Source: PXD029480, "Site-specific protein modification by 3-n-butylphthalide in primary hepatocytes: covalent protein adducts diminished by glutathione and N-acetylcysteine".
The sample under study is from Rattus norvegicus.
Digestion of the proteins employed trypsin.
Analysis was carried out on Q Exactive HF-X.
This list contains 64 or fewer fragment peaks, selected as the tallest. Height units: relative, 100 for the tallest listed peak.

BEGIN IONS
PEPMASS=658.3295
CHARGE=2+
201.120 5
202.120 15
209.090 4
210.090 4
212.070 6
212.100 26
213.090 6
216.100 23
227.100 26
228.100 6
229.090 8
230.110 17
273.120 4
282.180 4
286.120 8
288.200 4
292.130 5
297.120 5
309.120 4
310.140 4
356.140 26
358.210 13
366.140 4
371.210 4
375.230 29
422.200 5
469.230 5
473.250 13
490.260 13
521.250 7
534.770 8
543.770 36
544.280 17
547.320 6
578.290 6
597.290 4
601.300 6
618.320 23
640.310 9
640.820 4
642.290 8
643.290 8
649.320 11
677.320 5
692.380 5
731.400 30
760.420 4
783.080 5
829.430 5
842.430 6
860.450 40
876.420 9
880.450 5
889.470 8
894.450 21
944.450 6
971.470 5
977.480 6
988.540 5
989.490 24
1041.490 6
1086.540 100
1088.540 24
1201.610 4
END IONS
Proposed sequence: QTPEELQDSLR
Match probability: 99%
Alternatives: none in contention
Mods: none
Backbone bonds with an ion: 8 of 10
Neutral mass: 1314.644 Da
Peptide ends: one end was not made by the enzyme
Fragment annotation:
| m/z | ion |
|---|---|
| 288.200 | y2 |
| 375.230 | y3 |
| 490.260 | y4 |
| 618.320 | y5 |
| 731.400 | y6 |
| 860.450 | y7 |
| 989.490 | y8 |
| 1086.540 | y9 |
| 543.770 | y9^2 |
| 230.110 | b2 |
| 358.210 | y3-17 |
| 601.300 | y5-17 |
| 842.430 | y7-18 |
| 971.470 | y8-18 |
| 534.770 | y9-18^2 |
| 212.100 | b2-18 |
| 213.090 | b2-17 |
| 310.140 | b3-17 |
| 202.120 | a2 |
| 649.320 | p-18^2 |
| 209.090 | internal PE-18 |
| 227.100 | internal PE |
| 469.230 | internal PEEL |